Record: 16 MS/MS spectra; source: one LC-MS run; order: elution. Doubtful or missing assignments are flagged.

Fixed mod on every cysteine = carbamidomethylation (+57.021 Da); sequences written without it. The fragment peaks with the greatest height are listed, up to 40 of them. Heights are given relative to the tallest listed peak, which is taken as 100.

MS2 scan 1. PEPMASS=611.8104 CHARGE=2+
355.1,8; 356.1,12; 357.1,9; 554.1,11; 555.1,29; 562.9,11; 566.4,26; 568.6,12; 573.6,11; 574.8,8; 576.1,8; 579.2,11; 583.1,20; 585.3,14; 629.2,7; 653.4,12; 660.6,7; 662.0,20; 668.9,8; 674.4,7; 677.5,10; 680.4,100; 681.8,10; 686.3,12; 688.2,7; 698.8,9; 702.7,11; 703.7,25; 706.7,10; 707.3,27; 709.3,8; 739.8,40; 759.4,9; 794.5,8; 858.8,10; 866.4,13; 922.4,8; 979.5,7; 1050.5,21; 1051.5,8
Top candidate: DKICEIYKPG
How sure: 90%
Identified fragments:
- b5-NH3, 629.2
- y6-H2O, 688.2
- b6, 759.4
- y7, 866.4
- b7, 922.4
- y8, 979.5
- b8, 1050.5
- b8 iso1, 1051.5

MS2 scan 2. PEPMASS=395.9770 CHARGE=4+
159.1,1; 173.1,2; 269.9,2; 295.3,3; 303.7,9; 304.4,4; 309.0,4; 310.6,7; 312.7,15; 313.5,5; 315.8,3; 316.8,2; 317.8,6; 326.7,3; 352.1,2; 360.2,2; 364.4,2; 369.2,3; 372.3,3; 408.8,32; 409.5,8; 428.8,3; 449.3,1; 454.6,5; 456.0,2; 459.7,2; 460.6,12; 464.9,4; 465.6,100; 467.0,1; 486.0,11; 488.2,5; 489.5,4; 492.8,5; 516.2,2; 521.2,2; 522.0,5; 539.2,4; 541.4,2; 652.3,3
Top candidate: DAHQSLLATRVRTI
How sure: 90%
Identified fragments:
- y3-NH3, 372.3
- y7++, 408.8
- b9-H2O++ or b9-NH3++, 460.6
- y8++, 465.6
- y4, 488.2
- b5, 539.2
- b6, 652.3

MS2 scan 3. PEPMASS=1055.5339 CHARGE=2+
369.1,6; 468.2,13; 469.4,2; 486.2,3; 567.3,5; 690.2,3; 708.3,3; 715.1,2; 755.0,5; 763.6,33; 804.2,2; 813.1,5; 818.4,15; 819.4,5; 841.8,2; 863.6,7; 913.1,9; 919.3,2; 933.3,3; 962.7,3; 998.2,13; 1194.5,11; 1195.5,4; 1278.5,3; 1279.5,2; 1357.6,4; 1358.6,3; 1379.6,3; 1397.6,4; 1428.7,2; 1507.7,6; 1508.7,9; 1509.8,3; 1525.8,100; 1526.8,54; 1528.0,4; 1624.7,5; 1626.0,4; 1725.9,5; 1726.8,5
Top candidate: DAVVTVPAYFNDSQRQATK
How sure: 99%
Identified fragments:
- b5-H2O, 468.2
- b5-H2O iso1, 469.4
- b5, 486.2
- b6-H2O, 567.3
- y13++, 763.6
- y14++, 813.1
- y7, 818.4
- y7 iso1, 819.4
- y15++, 863.6
- y16++, 913.1
- y8, 933.3
- y17++, 962.7
- y18++, 998.2
- y10, 1194.5
- y10 iso1, 1195.5
- y11, 1357.6
- y11 iso1, 1358.6
- b13, 1379.6
- y12, 1428.7
- y13-NH3, 1508.7
- y13-NH3 iso1, 1509.8
- y13, 1525.8
- y13 iso1, 1526.8
- y14, 1624.7
- y15, 1725.9
- y15 iso1, 1726.8

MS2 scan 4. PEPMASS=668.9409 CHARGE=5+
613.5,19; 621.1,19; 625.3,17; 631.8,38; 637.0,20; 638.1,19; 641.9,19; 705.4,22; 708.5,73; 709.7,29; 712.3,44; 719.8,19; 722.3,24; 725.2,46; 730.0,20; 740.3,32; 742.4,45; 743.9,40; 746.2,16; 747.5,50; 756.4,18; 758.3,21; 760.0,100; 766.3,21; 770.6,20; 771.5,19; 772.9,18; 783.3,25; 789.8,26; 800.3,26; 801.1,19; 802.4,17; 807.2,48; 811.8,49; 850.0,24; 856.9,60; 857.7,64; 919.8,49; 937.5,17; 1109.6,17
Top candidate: DAGLTGRKIIVDTYGGWGAHGGGAFSGKDYSKV
How sure: 90%
Identified fragments:
- y19+++, 613.5
- y13++, 637.0
- y14++, 705.4
- b23+++, 747.5
- y23+++, 772.9
- y19++, 919.8

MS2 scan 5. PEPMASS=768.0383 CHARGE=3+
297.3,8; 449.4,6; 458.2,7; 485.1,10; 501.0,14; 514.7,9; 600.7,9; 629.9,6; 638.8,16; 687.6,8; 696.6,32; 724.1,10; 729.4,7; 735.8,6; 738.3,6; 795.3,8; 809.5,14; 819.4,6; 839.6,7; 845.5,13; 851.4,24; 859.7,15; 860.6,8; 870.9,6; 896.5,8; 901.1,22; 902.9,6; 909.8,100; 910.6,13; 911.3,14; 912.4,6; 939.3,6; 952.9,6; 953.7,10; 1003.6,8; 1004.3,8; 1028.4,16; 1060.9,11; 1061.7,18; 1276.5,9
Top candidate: DRGVKTIMVNYNPETVSTDY
How sure: 90%
Identified fragments:
- y2, 297.3
- y4, 485.1
- b9++, 501.0
- b12-H2O++, 687.6
- b12++, 696.6
- b13-H2O++, 735.8
- b14++, 809.5
- b15-NH3++ or b15-H2O++, 851.4
- b15++, 859.7
- b16++, 909.8
- y8, 911.3
- y8 iso1, 912.4
- b17++, 952.9
- b18++, 1003.6
- b19++, 1060.9

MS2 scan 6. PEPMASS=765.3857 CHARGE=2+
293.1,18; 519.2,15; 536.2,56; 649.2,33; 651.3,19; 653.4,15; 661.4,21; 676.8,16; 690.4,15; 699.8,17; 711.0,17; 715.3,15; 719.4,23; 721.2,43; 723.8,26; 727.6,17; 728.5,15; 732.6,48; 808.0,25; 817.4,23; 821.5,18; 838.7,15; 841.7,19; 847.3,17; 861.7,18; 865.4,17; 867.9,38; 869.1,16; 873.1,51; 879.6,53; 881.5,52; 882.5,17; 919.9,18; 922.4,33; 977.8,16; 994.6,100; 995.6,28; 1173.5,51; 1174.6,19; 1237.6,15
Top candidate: DLKPSNILINENC
How sure: 99%
Identified fragments:
- y2, 293.1
- y4-NH3, 519.2
- y4, 536.2
- y5, 649.2
- y11++, 651.3
- b8, 881.5
- b8 iso1, 882.5
- b9, 994.6
- b9 iso1, 995.6
- y10, 1173.5
- y10 iso1, 1174.6
- b11, 1237.6

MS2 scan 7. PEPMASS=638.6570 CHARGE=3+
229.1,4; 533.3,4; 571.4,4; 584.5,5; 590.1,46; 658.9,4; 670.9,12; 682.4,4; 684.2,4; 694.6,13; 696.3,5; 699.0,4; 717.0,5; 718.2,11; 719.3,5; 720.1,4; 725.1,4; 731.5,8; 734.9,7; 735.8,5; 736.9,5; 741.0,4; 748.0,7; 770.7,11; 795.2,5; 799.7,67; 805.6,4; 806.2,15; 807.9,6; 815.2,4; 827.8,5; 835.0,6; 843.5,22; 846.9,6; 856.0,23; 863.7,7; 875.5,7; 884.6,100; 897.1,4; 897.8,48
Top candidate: DIAQGLHYEKALEELGAG
How sure: 90%
Identified fragments:
- b2, 229.1
- y11++ or b16+++, 590.1
- y12++, 658.9
- b7-NH3, 718.2
- b7-NH3 iso1, 719.3
- b14++, 799.7
- y15++, 807.9
- y16++, 843.5
- b15++, 856.0
- b16++, 884.6

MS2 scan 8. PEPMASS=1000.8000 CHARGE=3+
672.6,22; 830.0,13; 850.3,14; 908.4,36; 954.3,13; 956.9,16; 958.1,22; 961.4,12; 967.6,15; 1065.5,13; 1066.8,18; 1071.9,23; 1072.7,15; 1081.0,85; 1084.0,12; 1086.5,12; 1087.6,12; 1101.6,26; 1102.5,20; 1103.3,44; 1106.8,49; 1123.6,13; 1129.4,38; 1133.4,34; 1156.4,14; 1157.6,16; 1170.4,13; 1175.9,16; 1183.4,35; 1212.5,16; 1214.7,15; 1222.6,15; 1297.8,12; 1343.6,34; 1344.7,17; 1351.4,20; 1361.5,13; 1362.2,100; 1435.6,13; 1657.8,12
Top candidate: DALGSIMQNKYSEGYPGARYYGGNEFI
How sure: 90%
Identified fragments:
- y12++, 672.6
- b25+++, 908.4
- y19-H2O++, 1084.0
- b20++ or y9-NH3, 1101.6
- b21++, 1183.4
- y21++, 1222.6
- y12, 1343.6
- y12 iso1, 1344.7
- y24++, 1351.4
- b25++, 1361.5
- b26++, 1435.6
- b15, 1657.8

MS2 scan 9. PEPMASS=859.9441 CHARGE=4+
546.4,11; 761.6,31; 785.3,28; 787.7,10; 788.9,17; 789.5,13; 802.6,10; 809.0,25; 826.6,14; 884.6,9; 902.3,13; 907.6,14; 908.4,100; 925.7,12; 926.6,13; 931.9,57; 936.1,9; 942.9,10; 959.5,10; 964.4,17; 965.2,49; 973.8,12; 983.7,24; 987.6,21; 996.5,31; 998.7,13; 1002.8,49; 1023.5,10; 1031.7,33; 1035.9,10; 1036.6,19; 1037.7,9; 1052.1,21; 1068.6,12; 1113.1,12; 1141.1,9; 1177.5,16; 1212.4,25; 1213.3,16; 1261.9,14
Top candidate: DFFDGRALNKSINPDEAVAYGAAVQAAVLTNKA
How sure: 90%
Identified fragments:
- b7, 809.0
- y19++, 931.9
- b28+++, 964.4
- b21++, 1141.1

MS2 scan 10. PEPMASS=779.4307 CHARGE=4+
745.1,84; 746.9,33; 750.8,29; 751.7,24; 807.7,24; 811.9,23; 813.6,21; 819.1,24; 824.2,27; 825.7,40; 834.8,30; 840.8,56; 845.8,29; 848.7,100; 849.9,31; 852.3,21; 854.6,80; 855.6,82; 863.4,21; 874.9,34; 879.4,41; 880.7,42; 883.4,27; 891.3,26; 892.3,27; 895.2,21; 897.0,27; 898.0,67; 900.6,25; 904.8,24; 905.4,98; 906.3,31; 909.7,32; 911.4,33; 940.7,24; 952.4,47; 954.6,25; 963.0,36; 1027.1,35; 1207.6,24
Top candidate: DFYKSLELPYRIVAIVSGALNNAAAKKY
How sure: 90%
Identified fragments:
- y23+++, 825.7
- b14++, 848.7
- y17++, 852.3
- y24+++, 854.6
- y8, 879.4
- b7, 883.4
- b15++, 905.4
- b16++, 954.6
- y12, 1207.6

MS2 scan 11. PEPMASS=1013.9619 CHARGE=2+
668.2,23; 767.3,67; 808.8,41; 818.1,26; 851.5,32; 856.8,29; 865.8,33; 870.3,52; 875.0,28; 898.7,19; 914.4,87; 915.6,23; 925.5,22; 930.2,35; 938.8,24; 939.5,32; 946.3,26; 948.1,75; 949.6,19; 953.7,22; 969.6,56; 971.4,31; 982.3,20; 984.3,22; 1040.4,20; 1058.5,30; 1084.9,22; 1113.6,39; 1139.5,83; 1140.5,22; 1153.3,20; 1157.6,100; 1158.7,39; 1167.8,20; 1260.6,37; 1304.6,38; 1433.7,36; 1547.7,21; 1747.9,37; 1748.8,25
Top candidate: DHVSGGDVFGSVFENSLFN
How sure: 99%
Identified fragments:
- b7, 668.2
- b8, 767.3
- b16++, 818.1
- y7, 870.3
- b9, 914.4
- b18++, 948.1
- y8, 969.6
- b10, 971.4
- b11-H2O, 1040.4
- b11, 1058.5
- y10, 1113.6
- b12-H2O, 1139.5
- b12-H2O iso1, 1140.5
- b12, 1157.6
- b12 iso1, 1158.7
- y11, 1260.6
- b13, 1304.6
- b14, 1433.7
- b15, 1547.7
- b17, 1747.9
- b17 iso1, 1748.8

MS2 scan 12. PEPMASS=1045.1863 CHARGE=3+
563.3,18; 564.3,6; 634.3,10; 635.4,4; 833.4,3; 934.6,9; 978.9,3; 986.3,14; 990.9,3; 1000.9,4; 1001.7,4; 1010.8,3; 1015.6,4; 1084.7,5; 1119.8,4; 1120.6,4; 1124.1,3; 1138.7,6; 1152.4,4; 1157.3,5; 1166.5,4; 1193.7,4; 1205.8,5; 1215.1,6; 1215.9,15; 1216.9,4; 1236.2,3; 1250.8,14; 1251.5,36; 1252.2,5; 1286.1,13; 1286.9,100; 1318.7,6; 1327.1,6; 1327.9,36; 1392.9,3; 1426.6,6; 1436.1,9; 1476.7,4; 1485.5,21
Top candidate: DAFFPFPDNIYRLAQSGVKYVAAPGGSVM(+15.99)
How sure: 55%
Next best: something unlisted 45%
Identified fragments:
- y6, 563.3
- y6 iso1, 564.3
- y7, 634.3
- y7 iso1, 635.4
- y26+++, 934.6
- b21++, 1215.1
- b22++, 1250.8
- y13, 1251.5
- b23++, 1286.1
- y25++, 1327.1

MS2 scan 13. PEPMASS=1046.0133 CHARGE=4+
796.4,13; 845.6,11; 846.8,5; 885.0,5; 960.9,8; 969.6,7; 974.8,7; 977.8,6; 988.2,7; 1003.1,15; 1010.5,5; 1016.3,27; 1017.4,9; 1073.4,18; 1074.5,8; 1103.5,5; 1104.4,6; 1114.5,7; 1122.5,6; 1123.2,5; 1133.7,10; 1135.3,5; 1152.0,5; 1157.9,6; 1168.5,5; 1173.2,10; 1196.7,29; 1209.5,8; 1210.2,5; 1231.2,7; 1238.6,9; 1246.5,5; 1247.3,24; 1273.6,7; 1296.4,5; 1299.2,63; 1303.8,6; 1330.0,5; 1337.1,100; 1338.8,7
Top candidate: DMVQYFGERMEGFVFTVNGWVQSYGSRCVRPPIIVG
How sure: 90%
Identified fragments:
- b14++, 845.6
- y9, 1010.5
- y18++, 1016.3
- y19++, 1073.4
- y20++, 1122.5
- y30+++, 1133.7
- y21++, 1173.2
- b21++, 1247.3
- y23++, 1296.4

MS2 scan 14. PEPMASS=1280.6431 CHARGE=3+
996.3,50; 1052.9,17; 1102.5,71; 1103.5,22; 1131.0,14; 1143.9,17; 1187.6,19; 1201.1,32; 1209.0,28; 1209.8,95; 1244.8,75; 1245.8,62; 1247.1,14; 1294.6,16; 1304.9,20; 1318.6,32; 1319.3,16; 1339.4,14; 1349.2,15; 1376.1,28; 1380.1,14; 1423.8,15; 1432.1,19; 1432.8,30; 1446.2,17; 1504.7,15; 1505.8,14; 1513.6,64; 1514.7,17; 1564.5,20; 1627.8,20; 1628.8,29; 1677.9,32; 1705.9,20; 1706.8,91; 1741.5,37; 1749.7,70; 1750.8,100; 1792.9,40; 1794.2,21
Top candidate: DRIEGCLFGNGERTGNVDLVTLAFNLYTQGVSPNL
How sure: 90%
Identified fragments:
- b18++, 996.3
- b19++, 1052.9
- b20++, 1102.5
- b21-H2O++ or b21-NH3++, 1143.9
- y11-H2O, 1187.6
- b22++, 1209.0
- b23++, 1244.8
- y23++, 1247.1
- b24++, 1318.6
- y13, 1423.8
- b26++, 1432.1
- b13, 1504.7
- b13 iso1, 1505.8
- b27++, 1513.6
- b29++, 1627.8
- b31++, 1705.9
- b32++, 1749.7

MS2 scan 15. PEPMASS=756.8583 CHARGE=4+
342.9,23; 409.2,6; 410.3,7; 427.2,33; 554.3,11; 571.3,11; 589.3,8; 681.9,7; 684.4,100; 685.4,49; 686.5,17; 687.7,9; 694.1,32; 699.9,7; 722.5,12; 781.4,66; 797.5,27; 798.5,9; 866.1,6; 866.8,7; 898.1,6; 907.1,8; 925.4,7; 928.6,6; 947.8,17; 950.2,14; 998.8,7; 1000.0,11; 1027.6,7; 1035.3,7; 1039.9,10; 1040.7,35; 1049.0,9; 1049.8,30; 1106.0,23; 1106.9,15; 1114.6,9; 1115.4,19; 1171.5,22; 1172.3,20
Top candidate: DASAQMALLQFMTCGLEKTMIPASIHC
How sure: 60%
Next best: something unlisted 40%
Identified fragments:
- y6++, 342.9
- y6, 684.4
- y6 iso1, 685.4
- y7, 797.5
- y7 iso1, 798.5
- y8, 928.6
- b19++, 1049.0
- b20++, 1114.6
- b21++, 1171.5

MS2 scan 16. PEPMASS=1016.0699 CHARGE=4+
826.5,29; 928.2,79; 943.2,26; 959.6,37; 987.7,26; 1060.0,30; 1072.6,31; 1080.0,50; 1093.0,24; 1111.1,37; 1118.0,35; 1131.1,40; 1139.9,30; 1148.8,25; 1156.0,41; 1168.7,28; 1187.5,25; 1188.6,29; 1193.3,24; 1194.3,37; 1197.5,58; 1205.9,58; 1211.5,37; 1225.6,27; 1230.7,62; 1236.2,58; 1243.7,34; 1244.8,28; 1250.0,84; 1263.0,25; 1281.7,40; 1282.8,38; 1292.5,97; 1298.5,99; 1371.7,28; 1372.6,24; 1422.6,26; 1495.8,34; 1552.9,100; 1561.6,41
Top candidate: DKIQLIDNLLDKVNRLIICGGMAFTFLKVLNGMKIG
How sure: 90%
Identified fragments:
- b7, 826.5
- y9, 959.6
- b18++, 1060.0
- y10, 1072.6
- y30+++, 1118.0
- b19++, 1139.9
- y32+++, 1193.3
- b11, 1281.7
- b11 iso1, 1282.8
- b24++, 1371.7
- y28++, 1561.6

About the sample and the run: Sample organism: Schizosaccharomyces pombe OY26. Sample details: strain: oy26; material: whole cell lysate; extract: in-gel digest with AspN. The protease used was Asp-N. The peptide ions were fragmented by CID; the mass spectrometer was LTQ Orbitrap Elite. Fragments were measured at unit resolution, so match them within 0.5 m/z.